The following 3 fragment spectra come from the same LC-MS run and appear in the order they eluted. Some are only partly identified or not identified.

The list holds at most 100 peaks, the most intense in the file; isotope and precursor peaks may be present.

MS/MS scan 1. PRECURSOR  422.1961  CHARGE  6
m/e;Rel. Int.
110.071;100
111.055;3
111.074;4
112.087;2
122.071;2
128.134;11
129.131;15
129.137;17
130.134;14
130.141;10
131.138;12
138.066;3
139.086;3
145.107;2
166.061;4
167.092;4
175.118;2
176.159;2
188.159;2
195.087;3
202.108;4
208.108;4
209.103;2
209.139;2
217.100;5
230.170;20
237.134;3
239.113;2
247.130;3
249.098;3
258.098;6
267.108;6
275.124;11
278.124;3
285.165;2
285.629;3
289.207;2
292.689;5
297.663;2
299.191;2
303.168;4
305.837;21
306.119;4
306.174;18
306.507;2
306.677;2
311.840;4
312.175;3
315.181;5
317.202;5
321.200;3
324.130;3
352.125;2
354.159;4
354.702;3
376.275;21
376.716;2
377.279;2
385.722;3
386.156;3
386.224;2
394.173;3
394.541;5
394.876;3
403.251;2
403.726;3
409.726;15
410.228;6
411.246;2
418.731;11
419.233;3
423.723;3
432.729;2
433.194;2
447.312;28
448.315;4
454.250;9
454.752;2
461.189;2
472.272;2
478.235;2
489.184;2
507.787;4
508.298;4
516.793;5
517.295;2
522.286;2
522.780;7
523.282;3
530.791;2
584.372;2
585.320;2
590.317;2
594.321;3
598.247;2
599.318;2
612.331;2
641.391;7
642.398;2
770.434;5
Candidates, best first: {"(tmt)-SSS(ph)RPC(cam)S(ph)PVHHHEGHAK(tmt)": "50%", "(tmt)-SS(ph)SRPC(cam)S(ph)PVHHHEGHAK(tmt)": "45%", "(tmt)-S(ph)SSRPC(cam)S(ph)PVHHHEGHAK(tmt)": "5%"}
Peak labels (best match): 110.071 immonium H, 111.074 immonium H 13C, 112.087 immonium R-NH3, 128.134 reporter, 129.131 reporter, 129.137 reporter, 130.134 reporter, 130.141 reporter, 131.138 reporter, 167.092 internal GH-CO, 195.087 internal GH, 209.103 internal HA, 209.139 internal VH-CO, 230.170 tag ion, 237.134 internal VH, 239.113 internal HE-CO, 247.130 internal HH-CO, 249.098 internal HE-H2O, 267.108 internal HE, 275.124 internal HH, 289.207 a1, 292.689 y3++, 303.168 y6+++, 306.119 internal HEG-H2O, 315.181 b4-H3PO4++, 317.202 b1, 321.200 y4++, 324.130 internal HEG, 376.275 y1, 376.716 y5-H2O++, 377.279 y1 13C, 385.722 y5++, 386.224 y5++ 13C, 394.541 y8+++, 394.876 y8+++ 13C, 447.312 y2, 448.315 y2 13C, 454.250 y6++, 454.752 y6++ 13C, 461.189 internal HHEG, 522.780 y7++, 523.282 y7++ 13C, 584.372 y3, 641.391 y4, 642.398 y4 13C, 770.434 y5

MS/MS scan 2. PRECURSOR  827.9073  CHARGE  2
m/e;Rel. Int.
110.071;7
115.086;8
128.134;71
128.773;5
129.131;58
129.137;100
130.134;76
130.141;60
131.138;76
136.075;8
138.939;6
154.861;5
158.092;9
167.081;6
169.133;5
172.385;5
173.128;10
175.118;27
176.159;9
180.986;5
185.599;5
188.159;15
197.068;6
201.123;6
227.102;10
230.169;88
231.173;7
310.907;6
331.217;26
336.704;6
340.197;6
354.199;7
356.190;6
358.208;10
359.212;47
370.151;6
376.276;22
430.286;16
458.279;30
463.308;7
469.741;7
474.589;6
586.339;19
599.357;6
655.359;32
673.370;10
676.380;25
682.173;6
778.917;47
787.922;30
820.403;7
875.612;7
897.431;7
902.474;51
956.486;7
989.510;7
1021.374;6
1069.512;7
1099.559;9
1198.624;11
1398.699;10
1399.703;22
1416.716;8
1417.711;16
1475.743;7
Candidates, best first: {"(tmt)-EVQS(ph)PEGMISLR": "99%"}
PTMs: a TMT 6/10/11-plex tag on the N-terminus and phosphorylation on S4
Explained intensity: 74%
Peak labels: 128.134 reporter, 129.131 reporter, 129.137 reporter, 130.134 reporter, 130.141 reporter, 131.138 reporter, 158.092 y1-NH3, 173.128 internal IS-CO, 175.118 y1, 201.123 internal IS, 227.102 internal PE, 230.169 tag ion, 231.173 tag ion 13C, 331.217 a1, 358.208 y3-NH3, 359.212 b1, 430.286 a2, 458.279 b2, 586.339 b3, 655.359 b4-H3PO4, 676.380 y6, 778.917 precursor-H3PO4++, 902.474 y8, 1069.512 b8-H3PO4, 1099.559 y10-H3PO4, 1198.624 y11-H3PO4

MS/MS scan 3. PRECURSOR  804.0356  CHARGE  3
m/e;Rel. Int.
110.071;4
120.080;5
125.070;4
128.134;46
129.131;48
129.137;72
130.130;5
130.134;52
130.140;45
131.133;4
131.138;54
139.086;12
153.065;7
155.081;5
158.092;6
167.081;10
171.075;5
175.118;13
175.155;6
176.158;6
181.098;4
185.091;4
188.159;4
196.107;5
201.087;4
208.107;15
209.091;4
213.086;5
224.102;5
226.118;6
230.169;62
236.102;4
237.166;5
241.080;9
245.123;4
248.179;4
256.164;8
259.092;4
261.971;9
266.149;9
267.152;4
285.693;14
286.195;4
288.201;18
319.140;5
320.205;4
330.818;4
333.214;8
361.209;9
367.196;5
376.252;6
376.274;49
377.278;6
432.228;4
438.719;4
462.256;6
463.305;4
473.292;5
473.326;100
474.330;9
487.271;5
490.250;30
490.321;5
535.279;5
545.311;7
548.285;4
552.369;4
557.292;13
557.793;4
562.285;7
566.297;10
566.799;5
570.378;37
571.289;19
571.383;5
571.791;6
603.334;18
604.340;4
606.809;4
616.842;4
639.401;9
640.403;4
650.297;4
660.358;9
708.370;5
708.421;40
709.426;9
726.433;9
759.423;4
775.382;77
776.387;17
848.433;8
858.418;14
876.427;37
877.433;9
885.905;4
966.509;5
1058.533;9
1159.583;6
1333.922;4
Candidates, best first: {"(tmt)-MEIGDTLS(ph)TAEESS(ph)PPK(tmt)": "70%", "(tmt)-MEIGDTLST(ph)AEESS(ph)PPK(tmt)": "20%", "(tmt)-MEIGDTLSTAEES(ph)S(ph)PPK(tmt)": "5%"}
Peak labels (best match): 128.134 reporter, 129.131 reporter, 129.137 reporter, 130.130 reporter, 130.134 reporter, 130.140 reporter, 131.133 reporter, 131.138 reporter, 201.087 internal AE, 230.169 tag ion, 237.166 y2++, 241.080 internal EE-H2O, 259.092 internal EE, 285.693 y3++, 286.195 y3++ 13C, 320.205 y4-H3PO4++, 333.214 a1, 361.209 b1, 376.274 y1, 377.278 y1 13C, 462.256 a2, 473.326 y2, 474.330 y2 13C, 490.250 b2, 552.369 y3-H2O, 570.378 y3, 571.383 y3 13C, 603.334 b3, 604.340 b3 13C, 639.401 y4-H3PO4, 640.403 y4-H3PO4 13C, 660.358 b4, 726.433 y5-H3PO4, 775.382 b5, 776.387 b5 13C, 848.433 a6, 858.418 b6-H2O, 876.427 b6, 877.433 b6 13C, 1058.533 b8-H3PO4, 1159.583 b9-H3PO4

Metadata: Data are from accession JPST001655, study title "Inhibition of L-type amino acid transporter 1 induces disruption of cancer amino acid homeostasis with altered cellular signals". Sample: Homo sapiens. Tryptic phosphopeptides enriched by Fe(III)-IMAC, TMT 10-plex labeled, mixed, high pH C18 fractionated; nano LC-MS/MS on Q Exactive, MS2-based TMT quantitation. Experimental condition: material: biliary tract cancer cells; strain: KKU-055; time: 30 min; extract: Fe(III)-IMAC phosphopeptide enrichment. Proteolytic enzyme: trypsin. The mass spectrometer used for acquisition was Q Exactive.